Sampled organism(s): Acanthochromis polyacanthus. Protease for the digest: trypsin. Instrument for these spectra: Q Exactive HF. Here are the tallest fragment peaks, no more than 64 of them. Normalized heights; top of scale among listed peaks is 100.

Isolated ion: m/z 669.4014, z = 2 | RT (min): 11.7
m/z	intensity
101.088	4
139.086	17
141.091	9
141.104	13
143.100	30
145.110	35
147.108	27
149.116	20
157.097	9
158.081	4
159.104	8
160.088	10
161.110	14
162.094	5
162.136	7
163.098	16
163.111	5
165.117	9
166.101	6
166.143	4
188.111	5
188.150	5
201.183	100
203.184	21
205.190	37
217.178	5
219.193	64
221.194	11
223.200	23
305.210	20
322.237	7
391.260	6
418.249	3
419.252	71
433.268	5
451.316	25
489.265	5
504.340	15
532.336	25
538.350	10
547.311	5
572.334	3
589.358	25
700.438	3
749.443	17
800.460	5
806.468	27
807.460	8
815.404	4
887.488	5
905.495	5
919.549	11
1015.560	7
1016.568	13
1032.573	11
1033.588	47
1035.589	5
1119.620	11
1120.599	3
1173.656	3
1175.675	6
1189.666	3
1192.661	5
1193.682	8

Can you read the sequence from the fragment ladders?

The 2+ precursor at m/z 669.4014 corresponds to a neutral mass of 1336.788 Da.

The y series goes from the C-terminus, and its starting value is water plus a proton (19.018):
y1 451.316: +432.298 = K(+304.21)
y2 538.350: +87.034 = S
y4 749.443: +211.093 = a gap that could be N + P
y5 806.468: +57.025 = G
y6 919.549: +113.081 = L/I
The whole peptide (MH+) lies 418.25 above the last y ion, matching N with the terminal +304.21

b ladder (N-terminus first), start = proton (1.007):
b1 419.252: +418.245 = N with the terminal +304.21
b2 532.336: +113.084 = L/I
b3 589.358: +57.022 = G
b5 800.460: +211.102 = a gap that could be N + P
b6 887.488: +87.028 = S
From the final b ion to the whole peptide (MH+ minus water): 432.30 = K(+304.21)

Sequence with mass gaps: [+304.2054]-NLG[211.102]SK[+304.2054]. Read L as L or I.

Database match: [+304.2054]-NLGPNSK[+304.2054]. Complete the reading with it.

- PN: calculated 211.096, observed 211.102
Its calculated mass is 1336.792 Da, and the precursor gives 1336.788.

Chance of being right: 99%
Ion assignments: 451.316 = y1, 538.350 = y2, 749.443 = y4, 806.468 = y5, 919.549 = y6, 419.252 = b1, 532.336 = b2, 589.358 = b3, 800.460 = b5, 887.488 = b6, 572.334 = b3-NH3, 391.260 = a1, 504.340 = a2, 305.210 = cleaved tag